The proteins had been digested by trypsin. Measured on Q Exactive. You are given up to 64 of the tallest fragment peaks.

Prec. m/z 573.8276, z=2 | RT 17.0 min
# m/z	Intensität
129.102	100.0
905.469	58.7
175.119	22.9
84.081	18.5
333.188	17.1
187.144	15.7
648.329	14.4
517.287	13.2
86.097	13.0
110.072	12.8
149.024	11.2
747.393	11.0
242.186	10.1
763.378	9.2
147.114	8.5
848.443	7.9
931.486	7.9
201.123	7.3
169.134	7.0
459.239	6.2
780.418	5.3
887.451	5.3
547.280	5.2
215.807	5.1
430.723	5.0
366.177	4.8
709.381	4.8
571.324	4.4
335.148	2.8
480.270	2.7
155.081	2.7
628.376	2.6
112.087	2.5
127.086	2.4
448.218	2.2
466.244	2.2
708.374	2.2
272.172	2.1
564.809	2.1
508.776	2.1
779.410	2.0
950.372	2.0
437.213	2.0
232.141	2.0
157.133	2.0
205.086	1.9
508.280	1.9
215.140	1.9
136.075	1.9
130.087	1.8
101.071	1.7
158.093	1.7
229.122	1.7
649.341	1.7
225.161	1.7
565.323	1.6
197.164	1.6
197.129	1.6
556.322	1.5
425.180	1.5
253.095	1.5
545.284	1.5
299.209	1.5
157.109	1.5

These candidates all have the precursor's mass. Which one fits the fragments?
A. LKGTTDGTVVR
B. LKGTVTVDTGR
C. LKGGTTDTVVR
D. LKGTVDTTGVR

Candidate B, LKGTVTVDTGR. Matched b and y ions: 7 for A, 12 for B, 6 for C and 8 for D.

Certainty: 0.99
Identified fragments: 84.081 is immonium K-NH3; 86.097 is immonium L/I; 112.087 is immonium R-NH3; 157.109 is y1-H2O; 158.093 is y1-NH3; 175.119 is y1; 201.123 is internal-TV; 225.161 is b2-NH3; 232.141 is y2; 242.186 is b2; 299.209 is b3; 333.188 is y3; 448.218 is y4; 508.280 is y10-H2O^2; 508.776 is y10-NH3^2; 517.287 is y10^2; 547.280 is y5; 565.323 is precursor-NH3^2; 648.329 is y6; 747.393 is y7; 848.443 is y8; 887.451 is y9-H2O; 905.469 is y9
Further peaks fit a co-eluting peptide: DLHAHPELGR, charge 2, m/z 572.80; its peaks: 366.177 is b3; 437.213 is b4; 571.324 is y5; 708.374 is y6